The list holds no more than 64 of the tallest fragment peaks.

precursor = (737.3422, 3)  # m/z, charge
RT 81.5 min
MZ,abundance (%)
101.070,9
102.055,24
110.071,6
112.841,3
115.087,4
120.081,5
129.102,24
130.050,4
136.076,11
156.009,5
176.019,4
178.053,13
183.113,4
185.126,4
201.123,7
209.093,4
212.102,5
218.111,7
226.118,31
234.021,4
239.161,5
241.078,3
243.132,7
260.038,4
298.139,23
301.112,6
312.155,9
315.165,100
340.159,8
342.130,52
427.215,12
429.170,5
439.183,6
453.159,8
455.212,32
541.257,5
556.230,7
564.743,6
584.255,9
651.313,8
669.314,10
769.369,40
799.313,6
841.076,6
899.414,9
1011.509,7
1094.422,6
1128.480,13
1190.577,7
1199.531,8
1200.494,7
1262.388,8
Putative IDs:
* LSEPNQTENDALEPEDLPQA (confidence 99%)
Modifications: none; Elemental formula: C92H144N24O39; Precursor error: +1.1 ppm; Bonds covered: 10 of 19; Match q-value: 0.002; Species: Mus musculus; Order not fixed by the main ion series: L1-S2, E3-P4, T7-E8, N9-D10, L12-E13, P14-L17, Q19-A20
Peak assignments: y2 (218.111), y3 (315.165), y7 (769.369), y9 (1011.509), b2 (201.123), b4 (427.215), b5 (541.257), b6 (669.314), b8 (899.414), b10 (1128.480), b11 (1199.531), y3-NH3 (298.139), b2-H2O (183.113), b3-H2O (312.155), b6-H2O (651.313), int. AL (185.126), int. PN (212.102), int. PQ (226.118), int. LE (243.132), int. NDA (301.112), int. PNQ (340.159), int. PED (342.130), int. PEDL (455.212), immonium Q (101.070), immonium E (102.055)

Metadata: Sample origin: Mus musculus. Protease: none. Data acquired on Q Exactive.